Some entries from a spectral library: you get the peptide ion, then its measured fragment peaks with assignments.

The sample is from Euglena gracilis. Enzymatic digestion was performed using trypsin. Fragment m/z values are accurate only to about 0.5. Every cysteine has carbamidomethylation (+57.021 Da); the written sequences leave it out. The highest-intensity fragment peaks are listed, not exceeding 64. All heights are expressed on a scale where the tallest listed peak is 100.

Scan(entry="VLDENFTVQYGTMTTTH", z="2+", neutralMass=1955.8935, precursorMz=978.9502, Mz=np.array([330.13, 359.14, 444.18, 445.22, 459.18, 537.20, 554.21, 561.27, 571.18, 575.29, 590.19, 591.25, 603.69, 619.25, 639.30, 674.29, 718.31, 719.32, 720.30, 748.30, 773.34, 777.84, 801.36, 804.85, 806.34, 806.36, 857.37, 865.35, 895.97, 900.43, 911.38, 912.41, 913.85, 918.43, 929.41, 929.83, 939.00, 957.45, 961.41, 961.43, 961.94, 962.90, 969.94, 970.44, 970.92, 970.94, 971.44, 980.97, 1038.86, 1039.44, 1039.46, 1040.46, 1041.47, 1046.51, 1048.97, 1131.85, 1138.51, 1138.57, 1140.50, 1210.57, 1239.57, 1251.63, 1387.66, 1498.68]), ab=np.array([11, 12, 17, 11, 12, 10, 13, 11, 12, 13, 10, 11, 15, 12, 11, 12, 18, 14, 17, 100, 12, 11, 21, 12, 13, 11, 12, 12, 16, 12, 39, 10, 11, 18, 13, 12, 17, 12, 12, 13, 11, 12, 42, 18, 11, 11, 22, 25, 20, 39, 24, 26, 12, 14, 13, 14, 14, 11, 13, 11, 37, 13, 22, 11]), assignment=["", "", "", "", "y4", "", "b5-NH3", "", "b5", "", "y5", "", "", "", "", "", "b6", "", "", "y7", "", "", "b7-H2O", "", "", "", "", "", "", "b8-H2O", "y8", "y8 13C", "", "b8", "y16^2+", "", "", "", "", "", "", "", "precursor-H2O^2+", "", "", "", "", "", "", "y9", "", "", "", "b9", "", "", "y10", "", "", "", "y11", "", "", "b13"])
ID confidence: 99%

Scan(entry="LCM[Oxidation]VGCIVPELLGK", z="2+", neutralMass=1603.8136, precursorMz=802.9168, Mz=np.array([274.09, 398.17, 407.11, 421.13, 430.27, 464.14, 520.20, 535.76, 559.32, 564.74, 577.22, 611.33, 656.38, 657.38, 658.37, 664.80, 667.33, 673.26, 703.35, 703.84, 720.12, 721.34, 724.41, 737.26, 744.38, 746.36, 746.85, 747.85, 752.02, 752.68, 754.44, 755.45, 756.44, 761.38, 770.89, 771.39, 779.79, 781.38, 786.38, 789.23, 796.90, 805.11, 805.63, 822.37, 836.33, 837.65, 838.46, 850.35, 868.54, 888.14, 899.47, 935.92, 949.42, 950.43, 951.42, 953.50, 959.83, 1028.58, 1085.60, 1086.60, 1087.60, 1184.67, 1265.20, 1331.71]), ab=np.array([12, 8, 11, 41, 21, 7, 29, 7, 9, 12, 21, 21, 100, 54, 11, 8, 6, 7, 8, 11, 8, 11, 11, 8, 10, 15, 9, 9, 7, 12, 7, 55, 23, 7, 7, 10, 6, 7, 7, 8, 7, 7, 8, 7, 9, 7, 18, 10, 20, 7, 8, 6, 16, 7, 8, 8, 7, 20, 43, 25, 14, 15, 8, 13]), assignment=["b2", "", "", "b3", "y4", "", "b4", "", "y5", "", "b5", "", "y6", "y6 13C", "", "", "", "", "", "", "", "", "", "b6", "", "y13^2+", "", "", "", "", "", "y7", "y7 13C", "", "", "", "", "", "", "", "", "", "", "a7", "", "", "", "b7", "y8", "", "", "", "b8", "b8 13C", "", "", "", "y9", "y10", "y10 13C", "", "y11", "", "y12"])
ID confidence: 99%